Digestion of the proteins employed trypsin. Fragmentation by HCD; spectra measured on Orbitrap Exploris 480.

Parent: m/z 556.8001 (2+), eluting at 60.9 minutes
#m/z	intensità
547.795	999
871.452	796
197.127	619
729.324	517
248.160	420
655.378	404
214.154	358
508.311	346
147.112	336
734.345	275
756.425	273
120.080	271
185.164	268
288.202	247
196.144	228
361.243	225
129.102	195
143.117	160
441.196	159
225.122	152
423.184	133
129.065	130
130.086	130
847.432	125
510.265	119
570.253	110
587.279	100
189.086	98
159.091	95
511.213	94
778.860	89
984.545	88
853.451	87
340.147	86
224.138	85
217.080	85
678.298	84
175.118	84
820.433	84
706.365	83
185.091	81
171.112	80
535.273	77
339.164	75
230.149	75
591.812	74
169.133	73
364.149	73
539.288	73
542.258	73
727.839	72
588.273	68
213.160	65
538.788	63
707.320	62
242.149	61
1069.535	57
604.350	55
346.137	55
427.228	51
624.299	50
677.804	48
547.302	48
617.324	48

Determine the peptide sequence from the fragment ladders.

Precursor m/z 556.8001, charge 2+, neutral mass 1111.586 Da.

Beginning at water plus a proton (19.018), read the y ions from the C-terminus:
y1 147.112: +128.094 = K
y2 248.160: +101.048 = T
y3 361.243: +113.083 = L/I
y4 508.311: +147.068 = F
y5 655.378: +147.067 = F
y6 756.425: +101.047 = T
y7 871.452: +115.027 = D
y8 984.545: +113.093 = L/I
Taking the last y ion from MH+ leaves 128.05 = Q

matched_peptide = QIDTFFLTK; calculated_mass = 1111.591 Da. These steps cannot tell L from I.

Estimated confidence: secure, 99%
Peak labels:
  120.080 F immonium
  129.102 y1-H2O
  130.086 y1-NH3
  147.112 y1
  189.086 int DT-CO
  214.154 a2
  217.080 int DT
  224.138 b2-H2O
  225.122 b2-NH3
  230.149 y2-H2O
  242.149 b2
  248.160 y2
  339.164 b3-H2O
  340.147 b3-NH3
  346.137 int DTF-H2O
  361.243 y3
  364.149 int DTF
  427.228 y7-H2O 2+
  441.196 b4-NH3
  508.311 y4
  511.213 int DTFF
  547.795 p-H2O 2+
  587.279 b5-H2O
  655.378 y5
  734.345 b6-H2O
  756.425 y6
  847.432 b7-H2O
  871.452 y7
  984.545 y8